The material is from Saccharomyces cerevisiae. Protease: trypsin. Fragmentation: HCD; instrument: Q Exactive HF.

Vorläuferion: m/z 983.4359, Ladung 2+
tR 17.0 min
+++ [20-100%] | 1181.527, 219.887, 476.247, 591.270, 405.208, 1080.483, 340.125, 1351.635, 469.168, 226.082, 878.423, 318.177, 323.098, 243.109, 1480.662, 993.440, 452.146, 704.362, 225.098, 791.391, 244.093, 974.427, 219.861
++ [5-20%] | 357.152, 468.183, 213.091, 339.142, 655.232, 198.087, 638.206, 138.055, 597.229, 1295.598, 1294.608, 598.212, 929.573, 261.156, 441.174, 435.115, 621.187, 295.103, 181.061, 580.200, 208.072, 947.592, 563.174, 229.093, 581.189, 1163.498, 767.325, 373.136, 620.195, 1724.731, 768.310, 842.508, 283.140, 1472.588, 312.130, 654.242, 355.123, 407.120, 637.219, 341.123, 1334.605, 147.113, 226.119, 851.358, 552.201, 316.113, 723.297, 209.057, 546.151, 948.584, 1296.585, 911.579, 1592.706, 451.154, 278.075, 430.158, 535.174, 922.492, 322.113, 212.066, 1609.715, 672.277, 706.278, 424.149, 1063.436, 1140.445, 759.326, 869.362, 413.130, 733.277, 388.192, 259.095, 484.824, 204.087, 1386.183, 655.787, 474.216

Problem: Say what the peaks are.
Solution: 147.113: y1, 261.156: y2, 318.177: y3, 405.208: y4, 476.247: y5, 591.270: y6, 704.362: y7, 791.391: y8, 878.423: y9, 993.440: y10, 1080.483: y11, 1181.527: y12, 1294.608: y13, 1351.635: y14, 1480.662: y15, 1609.715: y16, 243.109: b2, 357.152: b3, 1334.605: y14-NH3, 1592.706: y16-NH3, 225.098: b2-H2O, 226.082: b2-NH3, 339.142: b3-H2O, 340.125: b3-NH3, 468.183: b4-H2O, 469.168: b4-NH3, 597.229: b5-H2O, 598.212: b5-NH3, 654.242: b6-H2O, 655.232: b6-NH3, 767.325: b7-H2O, 768.310: b7-NH3, 869.362: b8-NH3, 974.427: precursor-H2O²⁺, 229.093: internal NN, 244.093: internal NE, 316.113: internal EEG, 355.123: internal NEE-H2O, 373.136: internal NEE, 430.158: internal NEEG

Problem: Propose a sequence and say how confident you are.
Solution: QNNEEGLTSDSSLDASGNK 99%

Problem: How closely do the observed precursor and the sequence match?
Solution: The theoretical value, m/z 983.4352, yields a relative error of +0.7 ppm.